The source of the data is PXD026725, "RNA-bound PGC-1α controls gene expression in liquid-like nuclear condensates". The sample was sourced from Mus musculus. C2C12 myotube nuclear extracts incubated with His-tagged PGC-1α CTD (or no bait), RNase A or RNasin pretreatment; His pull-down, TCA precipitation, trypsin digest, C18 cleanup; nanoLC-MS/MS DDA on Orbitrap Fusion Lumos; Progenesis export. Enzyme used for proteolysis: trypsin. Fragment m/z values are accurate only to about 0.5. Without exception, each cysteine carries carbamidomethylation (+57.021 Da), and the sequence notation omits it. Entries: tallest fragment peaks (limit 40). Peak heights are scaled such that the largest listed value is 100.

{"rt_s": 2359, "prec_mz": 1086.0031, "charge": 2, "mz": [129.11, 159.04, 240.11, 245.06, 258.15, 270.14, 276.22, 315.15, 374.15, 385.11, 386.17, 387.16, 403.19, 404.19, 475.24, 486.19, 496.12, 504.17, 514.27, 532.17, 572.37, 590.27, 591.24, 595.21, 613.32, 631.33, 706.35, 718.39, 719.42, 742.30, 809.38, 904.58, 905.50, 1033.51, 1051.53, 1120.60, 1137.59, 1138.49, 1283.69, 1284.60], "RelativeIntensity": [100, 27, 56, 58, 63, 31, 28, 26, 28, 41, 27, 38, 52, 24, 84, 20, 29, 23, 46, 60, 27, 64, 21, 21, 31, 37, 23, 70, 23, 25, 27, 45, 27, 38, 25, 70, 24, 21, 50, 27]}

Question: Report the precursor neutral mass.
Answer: Subtract 1.00728 from the m/z and multiply the result by 2: 2169.992 Da.

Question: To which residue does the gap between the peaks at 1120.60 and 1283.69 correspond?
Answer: Peak-to-peak difference 163.09; matches tyrosine (Y), residue mass 163.06.

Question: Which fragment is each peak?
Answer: {"276.22": "y2 +EK", "475.24": "y4 +AQ", "590.27": "y5 +D", "718.39": "y6 +K", "904.58": "y8 +SV", "1033.51": "y9 +E", "1120.60": "y10 +S", "1283.69": "y11 +Y", "706.35": "y12^2+ +K", "159.04": "b2 +GT", "403.19": "b4 +ED", "532.17": "b5 +E", "631.33": "b6 +V", "1051.53": "b9 +EKY", "129.11": "y1-18", "258.15": "y2-18", "572.37": "y5-18", "270.14": "b3-18", "385.11": "b4-18", "514.27": "b5-18", "613.32": "b6-18", "742.30": "b7-18", "504.17": "a5", "591.24": "y5 isotope", "719.42": "y6 isotope", "905.50": "y8 isotope", "1284.60": "y11 isotope"}

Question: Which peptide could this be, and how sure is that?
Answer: GTEDEVEKYSESVKDAQEK (secure, 99%)

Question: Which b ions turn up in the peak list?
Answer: b2, b4, b5, b6 and b9.

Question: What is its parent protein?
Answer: Tropomyosin beta chain (Tpm2, P58774), residues 52 to 70.

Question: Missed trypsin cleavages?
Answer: The enzyme failed to cut after K8 and K14, giving a count of 2.